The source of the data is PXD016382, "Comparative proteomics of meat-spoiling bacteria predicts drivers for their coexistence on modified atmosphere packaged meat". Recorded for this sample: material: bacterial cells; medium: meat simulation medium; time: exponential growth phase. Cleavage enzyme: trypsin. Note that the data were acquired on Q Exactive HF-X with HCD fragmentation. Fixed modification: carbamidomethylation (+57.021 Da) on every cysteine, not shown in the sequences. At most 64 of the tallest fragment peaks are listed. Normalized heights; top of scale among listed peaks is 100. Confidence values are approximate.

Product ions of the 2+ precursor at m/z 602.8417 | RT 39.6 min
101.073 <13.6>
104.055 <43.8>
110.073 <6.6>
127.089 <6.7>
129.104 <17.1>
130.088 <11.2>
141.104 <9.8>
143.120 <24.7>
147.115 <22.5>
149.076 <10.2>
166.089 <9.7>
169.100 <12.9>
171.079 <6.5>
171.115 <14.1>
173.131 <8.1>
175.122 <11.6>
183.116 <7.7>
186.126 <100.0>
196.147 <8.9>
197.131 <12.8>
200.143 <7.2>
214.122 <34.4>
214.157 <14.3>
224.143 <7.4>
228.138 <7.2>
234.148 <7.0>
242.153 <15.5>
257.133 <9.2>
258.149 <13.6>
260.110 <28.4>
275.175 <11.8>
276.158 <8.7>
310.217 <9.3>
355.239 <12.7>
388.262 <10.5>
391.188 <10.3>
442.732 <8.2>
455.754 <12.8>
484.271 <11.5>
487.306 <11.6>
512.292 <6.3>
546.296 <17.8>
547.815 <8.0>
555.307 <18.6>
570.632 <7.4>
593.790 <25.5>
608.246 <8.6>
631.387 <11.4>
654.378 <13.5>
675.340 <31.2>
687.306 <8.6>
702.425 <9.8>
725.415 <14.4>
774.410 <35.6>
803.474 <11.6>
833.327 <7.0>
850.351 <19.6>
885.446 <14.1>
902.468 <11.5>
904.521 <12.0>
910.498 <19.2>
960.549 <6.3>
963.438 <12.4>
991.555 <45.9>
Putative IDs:
1. NVSTTAGNILSK | 99%
Modified residues: none | Monoisotopic mass: 1203.6459 Da | Error: +19.0 ppm | Share of listed intensity explained: 29% | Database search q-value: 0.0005 | Order taken from the database: N1-V2, G7-L10
Assigned peaks: 129.104 is y1-H2O+; 130.088 is y1-NH3+; 147.115 is y1+; 186.126 is a2+; 214.122 is b2+; 234.148 is y2+; 631.387 is y6+; 702.425 is y7+; 803.474 is y8+; 904.521 is y9+; 991.555 is y10+